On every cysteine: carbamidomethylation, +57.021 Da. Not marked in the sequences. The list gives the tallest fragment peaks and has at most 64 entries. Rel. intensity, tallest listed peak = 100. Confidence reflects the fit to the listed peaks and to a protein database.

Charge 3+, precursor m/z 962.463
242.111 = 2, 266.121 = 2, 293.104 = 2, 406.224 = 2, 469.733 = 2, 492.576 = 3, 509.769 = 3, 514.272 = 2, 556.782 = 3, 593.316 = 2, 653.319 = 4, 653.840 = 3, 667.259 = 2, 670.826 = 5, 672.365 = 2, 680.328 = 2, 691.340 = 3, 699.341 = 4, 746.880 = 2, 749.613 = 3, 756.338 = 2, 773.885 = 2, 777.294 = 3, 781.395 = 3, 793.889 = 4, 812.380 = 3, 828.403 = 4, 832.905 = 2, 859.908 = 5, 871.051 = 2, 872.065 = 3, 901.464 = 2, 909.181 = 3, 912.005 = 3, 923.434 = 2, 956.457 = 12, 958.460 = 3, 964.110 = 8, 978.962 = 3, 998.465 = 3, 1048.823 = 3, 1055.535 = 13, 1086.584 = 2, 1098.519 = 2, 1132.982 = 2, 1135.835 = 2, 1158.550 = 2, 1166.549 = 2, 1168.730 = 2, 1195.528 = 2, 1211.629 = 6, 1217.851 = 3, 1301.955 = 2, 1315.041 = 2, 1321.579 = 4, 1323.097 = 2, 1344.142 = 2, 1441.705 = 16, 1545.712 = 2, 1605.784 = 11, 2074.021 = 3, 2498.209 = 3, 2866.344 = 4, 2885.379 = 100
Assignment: RSQVGYHQVGVETYGGGIWSTWFDR (prob. 90%)
Calculated monoisotopic mass: 2884.3681 Da | Backbone bonds with an ion: 9 of 24 | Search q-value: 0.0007 | Residues the ladder does not order: R1-Y6, Y14-G16, G17-R25
Matched peaks: b13 (1441.705), b9 (1055.535), b8 (956.457), b11 (1211.629), b16++ (859.908), b12++ (670.826), b14-H2O++ (793.889), b7 (828.403), b6 (691.340), b10++ (556.782), b8-H2O++ (469.733), y13 (1545.712)

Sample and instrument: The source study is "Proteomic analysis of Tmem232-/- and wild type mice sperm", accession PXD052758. The sample material stems from Mus musculus. Conditions of this sample: material: sperm from caudal epididymis; time: 8 weeks old; multiplexed genotypes: Tmem232 knockout and wild type. Digestion enzyme: trypsin. The mass spectrometer was timsTOF Pro. Fragment peaks have been charge-reduced to 1+ wherever their charge could be determined.